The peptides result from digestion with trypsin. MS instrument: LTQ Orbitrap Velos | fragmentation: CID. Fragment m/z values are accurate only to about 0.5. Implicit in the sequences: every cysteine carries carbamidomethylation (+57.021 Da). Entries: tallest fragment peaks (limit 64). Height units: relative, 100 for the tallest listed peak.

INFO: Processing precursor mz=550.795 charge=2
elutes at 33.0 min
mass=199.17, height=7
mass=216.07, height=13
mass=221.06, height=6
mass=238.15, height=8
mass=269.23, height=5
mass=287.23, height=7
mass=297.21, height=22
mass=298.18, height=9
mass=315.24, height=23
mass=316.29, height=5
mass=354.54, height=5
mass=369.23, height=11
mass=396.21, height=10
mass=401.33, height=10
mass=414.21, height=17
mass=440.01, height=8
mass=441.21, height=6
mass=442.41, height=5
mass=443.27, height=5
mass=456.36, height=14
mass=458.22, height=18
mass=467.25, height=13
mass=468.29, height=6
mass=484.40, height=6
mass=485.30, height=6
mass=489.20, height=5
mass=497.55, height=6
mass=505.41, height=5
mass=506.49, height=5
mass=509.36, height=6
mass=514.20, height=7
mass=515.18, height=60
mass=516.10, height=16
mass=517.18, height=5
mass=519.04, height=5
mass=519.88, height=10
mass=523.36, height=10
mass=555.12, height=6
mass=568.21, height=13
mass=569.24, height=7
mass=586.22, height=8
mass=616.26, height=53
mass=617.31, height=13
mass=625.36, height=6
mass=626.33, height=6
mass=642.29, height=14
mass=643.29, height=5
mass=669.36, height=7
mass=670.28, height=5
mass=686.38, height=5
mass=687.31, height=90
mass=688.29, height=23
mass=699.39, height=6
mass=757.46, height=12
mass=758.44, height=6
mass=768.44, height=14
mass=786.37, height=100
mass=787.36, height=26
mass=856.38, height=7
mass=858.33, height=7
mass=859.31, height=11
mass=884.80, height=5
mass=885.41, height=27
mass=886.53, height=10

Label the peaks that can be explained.
786.37 = y8, 687.31 = y7, 515.18 = y5, 616.26 = y6, 885.41 = y9, 787.36 = y8+i, 315.24 = b3, 688.29 = y7+i, 297.21 = b3-18, 458.22 = y4, 414.21 = b4, 516.10 = y5+i, 216.07 = b2, 467.25 = b5-18, 617.31 = y6+i, 568.21 = b6-18, 396.21 = b4-18, 886.53 = y9+i, 401.33 = y3, 238.15 = y2, 586.22 = b6, 669.36 = y7-18, 287.23 = a3, 199.17 = b2-17, 221.06 = y2-17, 626.33 = b7-17, 625.36 = b7-18, 443.27 = y9^2, 643.29 = b7

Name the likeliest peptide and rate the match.
NTVVATGGYGR[Label:13C(6)] [very high]

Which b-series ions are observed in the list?
b2, b3, b4, b6 and b7.